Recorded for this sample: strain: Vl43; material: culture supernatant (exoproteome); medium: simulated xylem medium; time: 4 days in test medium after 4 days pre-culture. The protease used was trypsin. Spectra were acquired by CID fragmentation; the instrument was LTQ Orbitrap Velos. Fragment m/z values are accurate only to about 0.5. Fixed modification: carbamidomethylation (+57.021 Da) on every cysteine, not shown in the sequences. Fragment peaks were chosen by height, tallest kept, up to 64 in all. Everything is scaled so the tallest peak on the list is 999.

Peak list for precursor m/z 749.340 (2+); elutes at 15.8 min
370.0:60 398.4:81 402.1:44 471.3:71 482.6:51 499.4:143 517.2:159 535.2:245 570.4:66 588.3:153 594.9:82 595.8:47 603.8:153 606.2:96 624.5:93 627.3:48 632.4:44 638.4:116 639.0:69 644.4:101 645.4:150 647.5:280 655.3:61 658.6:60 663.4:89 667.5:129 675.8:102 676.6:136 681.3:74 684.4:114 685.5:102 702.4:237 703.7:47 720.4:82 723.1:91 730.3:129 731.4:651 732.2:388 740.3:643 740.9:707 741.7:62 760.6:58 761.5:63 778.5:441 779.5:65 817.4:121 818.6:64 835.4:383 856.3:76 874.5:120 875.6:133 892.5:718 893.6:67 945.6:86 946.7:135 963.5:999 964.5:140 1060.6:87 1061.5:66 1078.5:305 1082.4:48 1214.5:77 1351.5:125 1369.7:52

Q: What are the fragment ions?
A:
- 398.4: y3
- 624.5: y5
- 681.3: y6
- 778.5: y7
- 835.4: y8
- 892.5: y9
- 963.5: y10
- 482.6: y10^2
- 1078.5: y11
- 603.8: y13^2
- 647.5: y14^2
- 675.8: y15^2
- 535.2: b6
- 606.2: b7
- 720.4: b9
- 817.4: b10
- 1214.5: b14
- 1351.5: b15
- 761.5: y7-NH3
- 402.1: b5-H2O
- 517.2: b6-H2O
- 588.3: b7-H2O
- 645.4: b8-H2O
- 702.4: b9-H2O
- 856.3: b11-H2O
- 1082.4: b13-H2O
- 663.4: b8 or y6-H2O
- 874.5: b11 or y9-H2O
- 740.3: precursor-H2O^2
- 779.5: y7+i
- 818.6: b10+i
- 893.6: y9+i
- 964.5: y10+i

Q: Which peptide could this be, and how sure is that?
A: FGSGADAGGPGPENHK
How sure: 99%
Other possibilities: n/a